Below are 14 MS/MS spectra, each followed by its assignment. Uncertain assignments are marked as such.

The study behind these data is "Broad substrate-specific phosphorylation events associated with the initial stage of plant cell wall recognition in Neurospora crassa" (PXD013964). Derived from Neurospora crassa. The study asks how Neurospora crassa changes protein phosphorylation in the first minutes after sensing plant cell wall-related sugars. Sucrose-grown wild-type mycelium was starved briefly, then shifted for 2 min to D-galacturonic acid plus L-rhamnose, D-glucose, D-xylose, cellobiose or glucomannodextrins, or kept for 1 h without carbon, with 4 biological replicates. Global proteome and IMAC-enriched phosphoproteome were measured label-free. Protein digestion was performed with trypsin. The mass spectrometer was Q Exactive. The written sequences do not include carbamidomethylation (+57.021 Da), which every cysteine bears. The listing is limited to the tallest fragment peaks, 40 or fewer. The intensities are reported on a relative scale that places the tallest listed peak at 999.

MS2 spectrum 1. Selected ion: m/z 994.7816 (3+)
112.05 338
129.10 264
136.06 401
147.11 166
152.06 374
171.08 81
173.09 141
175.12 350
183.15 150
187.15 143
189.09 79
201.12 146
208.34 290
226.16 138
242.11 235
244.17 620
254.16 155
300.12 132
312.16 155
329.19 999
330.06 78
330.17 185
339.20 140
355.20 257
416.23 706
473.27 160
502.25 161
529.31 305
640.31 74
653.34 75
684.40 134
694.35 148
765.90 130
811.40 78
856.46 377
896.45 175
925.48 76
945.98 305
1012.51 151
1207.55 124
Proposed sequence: LSETASSPIQNGTSEANNASS(ph)PTELSPGR
Chance of being right: 85%
Other possibilities: other - 15%
Calculated monoisotopic mass: 2981.3251 Da | Source protein: LIM domain-containing protein (NCU09812, Q7SDI9) | Organism: Neurospora crassa
Fragment ions: y1 (175.12), y3 (329.19), y4 (416.23), y5 (529.31), y8 (856.46), b2 (201.12), b3 (330.17), b5 (502.25), y9-H3PO4 (925.48), y10-H3PO4 (1012.51), b3-H2O (312.16), internal SPG (242.11), internal PIQ (339.20), internal LSPG (355.20)

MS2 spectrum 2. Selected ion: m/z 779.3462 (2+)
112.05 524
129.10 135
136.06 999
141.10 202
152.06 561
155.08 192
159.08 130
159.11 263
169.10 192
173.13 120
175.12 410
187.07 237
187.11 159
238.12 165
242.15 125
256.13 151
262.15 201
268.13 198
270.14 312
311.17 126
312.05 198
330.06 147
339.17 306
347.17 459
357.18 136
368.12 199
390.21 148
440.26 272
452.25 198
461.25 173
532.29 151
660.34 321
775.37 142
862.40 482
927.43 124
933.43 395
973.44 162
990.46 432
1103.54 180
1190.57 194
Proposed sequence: SVT(ph)SLQSDQAAQSR
Chance of being right: 65%
Other possibilities: S(ph)VTSLQSDQAAQSR - 35%
The doubt is over which residue is modified.
Source protein: Calcium channel YVC1-like C-terminal transmembrane domain-containing protein (NCU06601, Q7S9R4) | Organism: Neurospora crassa
Fragment ions under the best match: y1 (175.12), y2 (262.15), y3 (390.21), y4 (461.25), y5 (532.29), y6 (660.34), y7 (775.37), y8 (862.40), y9 (990.46), y10 (1103.54), y11 (1190.57), b2 (187.11), b3 (368.12), y9-NH3 (973.44), b2-H2O (169.10), b3-H3PO4 (270.14), b4-H3PO4 (357.18), a2 (159.11), internal LQ (242.15)

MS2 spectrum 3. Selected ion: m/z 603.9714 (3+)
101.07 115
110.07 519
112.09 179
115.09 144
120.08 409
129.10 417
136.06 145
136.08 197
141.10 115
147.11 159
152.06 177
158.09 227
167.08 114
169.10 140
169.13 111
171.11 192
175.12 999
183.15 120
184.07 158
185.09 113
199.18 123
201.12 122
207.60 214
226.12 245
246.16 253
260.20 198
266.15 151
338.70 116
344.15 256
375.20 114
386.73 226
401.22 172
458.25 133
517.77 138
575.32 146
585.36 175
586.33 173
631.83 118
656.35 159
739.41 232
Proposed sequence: HVSREIPAT(ph)PQIPER
Chance of being right: 40%
Other possibilities: HVS(ph)REIPATPQIPER - 15%; other - 45%
The doubt is over which residue is modified.
Fragment ions under the best match: y1 (175.12), y3 (401.22), y6 (739.41), y1-NH3 (158.09), imm(Q) (101.07), imm(H) (110.07), imm(R-NH3) (112.09)

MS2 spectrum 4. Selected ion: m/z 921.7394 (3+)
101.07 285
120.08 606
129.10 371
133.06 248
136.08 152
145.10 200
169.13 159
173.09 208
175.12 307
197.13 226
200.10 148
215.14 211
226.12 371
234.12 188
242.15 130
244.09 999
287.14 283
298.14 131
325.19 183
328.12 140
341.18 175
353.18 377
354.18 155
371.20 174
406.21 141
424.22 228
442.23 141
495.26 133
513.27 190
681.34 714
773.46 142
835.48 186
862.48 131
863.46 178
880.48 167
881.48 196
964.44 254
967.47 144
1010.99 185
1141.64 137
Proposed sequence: TANFLS(ph)GSSRPQS(ph)SGGFGAIPTNHGR
Chance of being right: 10%
Other possibilities: TANFLS(ph)GSSRPQSS(ph)GGFGAIPTNHGR - 10%; TANFLSGSSRPQS(ph)S(ph)GGFGAIPTNHGR - 5%; TANFLS(ph)GSS(ph)RPQSSGGFGAIPTNHGR - 5%; other - 70%
The doubt is over which residue is modified.
Fragment ions under the best match: y1 (175.12), y6 (681.34), b2 (173.09), b3 (287.14), a2 (145.10), internal GAI (242.15), imm(Q) (101.07), imm(F) (120.08)

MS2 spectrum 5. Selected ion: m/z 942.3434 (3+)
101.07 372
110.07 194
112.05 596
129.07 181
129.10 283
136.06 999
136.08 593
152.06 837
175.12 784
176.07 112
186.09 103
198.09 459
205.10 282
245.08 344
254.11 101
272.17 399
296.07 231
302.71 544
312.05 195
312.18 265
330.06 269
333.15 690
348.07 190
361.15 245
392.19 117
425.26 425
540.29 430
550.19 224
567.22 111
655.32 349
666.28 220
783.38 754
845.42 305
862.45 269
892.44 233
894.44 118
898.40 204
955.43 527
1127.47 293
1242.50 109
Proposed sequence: GAS(ph)YSS(ph)ENGQVVDEDGDGDGADDLHR
Chance of being right: 70%
Other possibilities: GAS(ph)YS(ph)SENGQVVDEDGDGDGADDLHR - 20%; GASYS(ph)S(ph)ENGQVVDEDGDGDGADDLHR - 5%
The doubt is over which residue is modified.
Source protein: Amino acid permease/ SLC12A domain-containing protein (NCU10276, A7UWH5) | Organism: Neurospora crassa
Fragment ions under the best match: y1 (175.12), y2 (312.18), y3 (425.26), y4 (540.29), y5 (655.32), y7 (783.38), y7^2 (392.19), y8 (898.40), y9 (955.43), y11 (1127.47), y12 (1242.50), b2 (129.07), b3 (296.07), b3-H3PO4 (198.09), b4-H3PO4 (361.15), a2 (101.07), internal GQ (186.09), internal DE (245.08), imm(H) (110.07), imm(Y) (136.08)

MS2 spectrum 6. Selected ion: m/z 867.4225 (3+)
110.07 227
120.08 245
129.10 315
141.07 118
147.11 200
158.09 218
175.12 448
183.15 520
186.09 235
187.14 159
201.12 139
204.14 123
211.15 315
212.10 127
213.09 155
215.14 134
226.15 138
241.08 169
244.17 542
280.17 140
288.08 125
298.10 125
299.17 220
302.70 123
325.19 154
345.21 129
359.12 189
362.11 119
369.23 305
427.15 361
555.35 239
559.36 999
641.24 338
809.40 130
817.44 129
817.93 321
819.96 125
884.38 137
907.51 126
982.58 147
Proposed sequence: QPQNDTAEAGDDLIIS(ph)PVTPLTPK
Chance of being right: 55%
Other possibilities: QPQNDTAEAGDDLIISPVT(ph)PLTPK - 5%; other - 40%
The doubt is over which residue is modified.
Fragment ions under the best match: y1 (147.11), y2 (244.17), y3 (345.21), y5 (555.35), b8 (884.38), y1-H2O (129.10), y2-H2O (226.15)

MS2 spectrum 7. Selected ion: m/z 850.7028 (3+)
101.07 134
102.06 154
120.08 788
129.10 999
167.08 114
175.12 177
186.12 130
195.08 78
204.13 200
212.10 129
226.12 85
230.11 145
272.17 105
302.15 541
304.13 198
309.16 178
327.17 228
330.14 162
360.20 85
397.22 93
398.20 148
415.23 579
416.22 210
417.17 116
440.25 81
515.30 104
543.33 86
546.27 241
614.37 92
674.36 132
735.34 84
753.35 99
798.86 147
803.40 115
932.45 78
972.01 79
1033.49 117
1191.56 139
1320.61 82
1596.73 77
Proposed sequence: (ac)-ASFS(ph)PTQIFEEGTTEEKGENAR
Chance of being right: 65%
Other possibilities: (ac)-AS(ph)FSPTQIFEEGTTEEKGENAR - 30%
The doubt is over which residue is modified.
Source protein: T-complex protein 1 subunit beta (NCU02207, Q7S465) | Organism: Neurospora crassa
Fragment ions under the best match: y1 (175.12), y3 (360.20), y5 (546.27), y6 (674.36), y7 (803.40), y8 (932.45), y9 (1033.49), y11 (1191.56), y12 (1320.61), y14 (1596.73), y14^2 (798.86), b3-H2O (330.14), internal PTQ-H2O (309.16), internal PTQ (327.17), internal PTQI (440.25), imm(Q) (101.07), imm(E) (102.06), imm(F) (120.08)

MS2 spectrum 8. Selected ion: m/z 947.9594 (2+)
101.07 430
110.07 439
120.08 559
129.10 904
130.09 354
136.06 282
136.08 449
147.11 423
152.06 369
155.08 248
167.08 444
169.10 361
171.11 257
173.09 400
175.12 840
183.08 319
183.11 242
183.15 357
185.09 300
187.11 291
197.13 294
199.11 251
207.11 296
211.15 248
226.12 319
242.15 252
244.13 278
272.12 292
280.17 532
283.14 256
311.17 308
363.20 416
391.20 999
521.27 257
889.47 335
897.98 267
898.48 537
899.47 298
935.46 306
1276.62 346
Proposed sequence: QLS(ph)PLPMLGSNGVSTWK
Chance of being right: 90%
Calculated monoisotopic mass: 1893.9060 Da | Source protein: non-specific serine/threonine protein kinase (mus-59, Q7SCY3) | Organism: Neurospora crassa
Fragment ions: y1 (147.11), y4 (521.27), y9 (935.46), y12 (1276.62), b2 (242.15), y1-H2O (129.10), y1-NH3 (130.09), b3-H3PO4 (311.17), a1 (101.07)

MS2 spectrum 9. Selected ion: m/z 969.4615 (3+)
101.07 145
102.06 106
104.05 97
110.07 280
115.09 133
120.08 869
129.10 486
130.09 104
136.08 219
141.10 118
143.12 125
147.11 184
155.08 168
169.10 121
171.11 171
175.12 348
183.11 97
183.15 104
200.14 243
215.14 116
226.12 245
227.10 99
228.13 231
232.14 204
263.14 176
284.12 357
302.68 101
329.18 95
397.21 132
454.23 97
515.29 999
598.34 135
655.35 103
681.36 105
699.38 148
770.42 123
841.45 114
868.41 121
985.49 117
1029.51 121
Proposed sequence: NLTSSTLFGIFSDPGELGMAATT(ph)PSVGR
Chance of being right: 90%
Calculated monoisotopic mass: 2905.3569 Da | Source protein: INSIG domain-containing protein (NCU07869, Q7SBU0) | Organism: Neurospora crassa
Fragment ions: y1 (175.12), y2 (232.14), y5 (515.29), b2 (228.13), b3 (329.18), y6-H3PO4 (598.34), y8-H3PO4 (770.42), y9-H3PO4 (841.45), y11-H3PO4 (1029.51), a2 (200.14), internal GI-CO (143.12), internal PG (155.08), internal GI (171.11), internal LT (215.14), internal PGE (284.12), internal PGELG (454.23), imm(E) (102.06), imm(M) (104.05), imm(F) (120.08)

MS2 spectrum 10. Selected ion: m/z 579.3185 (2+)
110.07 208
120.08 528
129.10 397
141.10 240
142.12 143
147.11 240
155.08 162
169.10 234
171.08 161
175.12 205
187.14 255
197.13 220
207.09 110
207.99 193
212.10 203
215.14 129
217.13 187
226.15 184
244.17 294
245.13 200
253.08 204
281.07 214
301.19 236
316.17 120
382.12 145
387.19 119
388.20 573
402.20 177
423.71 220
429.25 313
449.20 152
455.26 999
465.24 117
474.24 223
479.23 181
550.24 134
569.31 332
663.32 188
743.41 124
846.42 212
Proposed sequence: APFVVTNPNAK
Chance of being right: 99%
Calculated monoisotopic mass: 1156.6241 Da | Source protein: Carbamoyl phosphate synthase arginine-specific small chain (arg-2, P22572) | Organism: Neurospora crassa
Fragment ions: y1 (147.11), y4 (429.25), y7 (743.41), b2 (169.10), b3 (316.17), y1-H2O (129.10), a2 (141.10), imm(F) (120.08)

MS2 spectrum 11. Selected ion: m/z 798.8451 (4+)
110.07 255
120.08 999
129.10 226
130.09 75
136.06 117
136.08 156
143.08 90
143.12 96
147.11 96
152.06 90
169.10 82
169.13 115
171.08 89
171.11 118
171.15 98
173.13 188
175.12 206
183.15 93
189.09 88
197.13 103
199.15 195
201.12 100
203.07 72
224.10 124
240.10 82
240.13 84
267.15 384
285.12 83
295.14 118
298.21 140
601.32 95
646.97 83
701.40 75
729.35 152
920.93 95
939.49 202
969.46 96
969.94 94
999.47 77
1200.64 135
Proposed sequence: FFSDEGASSSADQDVHS(ph)PAHTPLPEQEAR
Chance of being right: 25%
Other possibilities: FFSDEGASSSADQDVHSPAHT(ph)PLPEQEAR - 15%; FFS(ph)DEGASSSADQDVHSPAHTPLPEQEAR - 5%; FFSDEGAS(ph)SSADQDVHSPAHTPLPEQEAR - 5%; other - 50%
The doubt is over which residue is modified.
Fragment ions under the best match: y1 (175.12), y6 (729.35), y8 (939.49), b2 (295.14), a2 (267.15), imm(H) (110.07), imm(F) (120.08)

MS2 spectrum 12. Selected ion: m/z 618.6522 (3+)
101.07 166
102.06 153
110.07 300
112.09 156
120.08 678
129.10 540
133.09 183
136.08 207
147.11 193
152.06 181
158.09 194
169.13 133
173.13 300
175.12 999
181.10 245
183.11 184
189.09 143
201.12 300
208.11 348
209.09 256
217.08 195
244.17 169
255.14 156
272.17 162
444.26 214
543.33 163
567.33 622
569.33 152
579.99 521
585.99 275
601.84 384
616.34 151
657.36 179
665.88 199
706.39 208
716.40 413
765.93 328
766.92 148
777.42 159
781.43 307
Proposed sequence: QPVTQS(ph)PVRPALSHTR
Chance of being right: 90%
Calculated monoisotopic mass: 1852.9309 Da | Source protein: DUF4045 domain-containing protein (NCU00219, Q7RXK8) | Organism: Neurospora crassa
Fragment ions: y1 (175.12), y7 (781.43), y10^2 (567.33), y1-NH3 (158.09), y11-H3PO4^2 (601.84), y12-H3PO4^2 (665.88), y13-H3PO4^2 (716.40), y14-H3PO4^2 (765.93), b2-H2O (208.11), b2-NH3 (209.09), a1 (101.07), precursor-H3PO4^3 (585.99), internal VT-CO (173.13), internal VT-H2O (183.11), internal VT (201.12), imm(H) (110.07), imm(R-NH3) (112.09)

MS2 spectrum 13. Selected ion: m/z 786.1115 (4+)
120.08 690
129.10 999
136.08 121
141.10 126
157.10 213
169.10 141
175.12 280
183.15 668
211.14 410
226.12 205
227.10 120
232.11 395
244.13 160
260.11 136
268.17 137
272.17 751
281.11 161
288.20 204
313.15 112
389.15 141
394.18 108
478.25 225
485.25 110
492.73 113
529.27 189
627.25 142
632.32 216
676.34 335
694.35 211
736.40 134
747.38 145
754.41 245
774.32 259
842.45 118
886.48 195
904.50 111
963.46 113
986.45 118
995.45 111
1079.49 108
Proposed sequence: GVSDKPVAPEEMSPHPDDTPAPLFSTS(ph)PR
Chance of being right: 75%
Other possibilities: GVSDKPVAPEEMSPHPDDTPAPLFS(ph)TSPR - 5%; GVSDKPVAPEEMSPHPDDTPAPLFST(ph)SPR - 5%
The doubt is over which residue is modified.
Source protein: Extragenic suppressor of kinetochore protein 1 (NCU15835, V5IMC7) | Organism: Neurospora crassa
Fragment ions under the best match: y1 (175.12), y2 (272.17), y5 (627.25), y6 (774.32), y8^2 (492.73), b2 (157.10), b3 (244.13), b8 (754.41), b19^2 (995.45), b21^2 (1079.49), y5-H3PO4 (529.27), y6-H3PO4 (676.34), y8-H3PO4 (886.48), b3-H2O (226.12), b8-H2O (736.40), b19-H2O^2 (986.45), a2 (129.10), internal AP-CO (141.10), internal AP (169.10), internal PL-CO (183.15), internal PL (211.14), internal PE (227.10), internal PVA (268.17), imm(F) (120.08)

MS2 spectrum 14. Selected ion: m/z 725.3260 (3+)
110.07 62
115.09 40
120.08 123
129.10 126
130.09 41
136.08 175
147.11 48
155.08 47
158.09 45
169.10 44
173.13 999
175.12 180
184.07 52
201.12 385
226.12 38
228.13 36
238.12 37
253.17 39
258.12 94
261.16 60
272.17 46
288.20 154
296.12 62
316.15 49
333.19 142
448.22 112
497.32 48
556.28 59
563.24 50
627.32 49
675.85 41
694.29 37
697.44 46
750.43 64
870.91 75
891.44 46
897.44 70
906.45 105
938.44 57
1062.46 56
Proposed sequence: SLAGVLRPSS(ph)PTSM(ox)MDDSAR
Chance of being right: 60%
Other possibilities: SLAGVLRPS(ph)SPTSM(ox)MDDSAR - 10%; SLAGVLRPSSPTS(ph)M(ox)MDDSAR - 10%; SLAGVLRPSSPT(ph)SM(ox)MDDSAR - 5%
The doubt is over which residue is modified.
Source protein: ADF-H domain-containing protein (NCU00432, U9W3H7) | Organism: Neurospora crassa
Fragment ions under the best match: y1 (175.12), y3 (333.19), y4 (448.22), y5 (563.24), y6 (694.29), b2 (201.12), b3 (272.17), b7 (697.44), y1-NH3 (158.09), y10-CH4SO (1062.46), y18-H3PO4^2 (938.44), a2 (173.13), internal AGV (228.13)